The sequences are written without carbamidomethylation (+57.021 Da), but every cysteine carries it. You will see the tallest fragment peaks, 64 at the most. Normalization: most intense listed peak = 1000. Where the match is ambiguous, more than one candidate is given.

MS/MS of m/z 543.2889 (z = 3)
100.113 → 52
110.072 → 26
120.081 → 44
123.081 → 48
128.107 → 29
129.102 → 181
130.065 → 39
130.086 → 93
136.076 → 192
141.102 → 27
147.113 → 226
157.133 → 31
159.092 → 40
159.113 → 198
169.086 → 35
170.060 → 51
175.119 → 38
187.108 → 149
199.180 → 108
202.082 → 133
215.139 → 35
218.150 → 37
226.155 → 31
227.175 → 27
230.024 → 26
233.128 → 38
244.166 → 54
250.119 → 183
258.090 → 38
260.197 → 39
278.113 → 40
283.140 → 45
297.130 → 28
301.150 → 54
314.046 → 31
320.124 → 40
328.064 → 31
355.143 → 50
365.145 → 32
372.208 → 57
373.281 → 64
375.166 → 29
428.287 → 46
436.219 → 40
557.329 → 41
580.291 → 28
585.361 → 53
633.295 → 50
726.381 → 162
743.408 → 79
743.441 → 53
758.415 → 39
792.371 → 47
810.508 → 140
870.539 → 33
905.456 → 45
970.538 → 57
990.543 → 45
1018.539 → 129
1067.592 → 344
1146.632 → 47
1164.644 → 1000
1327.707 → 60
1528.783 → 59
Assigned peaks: y1-H2O 129.10 | y1-NH3 130.09 | imm(Y) 136.08 | y1 147.11 | a2 159.11 | b2 187.11 | int. LI-CO 199.18 | int. SN 202.08 | int. PK 226.16 | int. LI 227.18 | int. NY-CO 250.12 | int. PC 258.09 | y2 260.20 | int. NY 278.11 | b3-H2O 283.14 | b3 301.15 | int. PPC 355.14 | int. SNY 365.15 | y3 373.28 | int. NYP 375.17 | int. PPCPK 580.29 | y5 585.36 | y7 810.51 | y8 970.54 | y9 1067.59 | y10-H2O 1146.63 | y10 1164.64 | y11 1327.71 | y13 1528.78
Best candidate: VSNYPPCPKPDLIK - confident, 99%
Chemical formula: C74H118N18O21S; Monoisotopic mass: 1626.8440 Da; Error: +0.6 ppm; Intensity explained: 69%; Bond coverage: 11 of 13; Measured neutral mass: 1626.845 Da; Residues the ladder does not order: P8-K9, P10-D11

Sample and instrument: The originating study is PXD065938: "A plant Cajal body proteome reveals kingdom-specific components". The sample comes from Nicotiana benthamiana. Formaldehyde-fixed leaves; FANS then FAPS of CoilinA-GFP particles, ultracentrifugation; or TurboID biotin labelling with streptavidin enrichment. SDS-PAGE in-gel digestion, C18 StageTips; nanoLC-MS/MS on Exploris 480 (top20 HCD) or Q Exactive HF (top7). The sample: material: leaf; extract: streptavidin-enriched biotinylated proteins; treatment: biotin labelling; method: Q Exactive HF, top7; pooled peak list. Protease for the digest: trypsin. These are deconvoluted peaks, so an ion of higher charge, the precursor included, can appear at its 1+ m/z.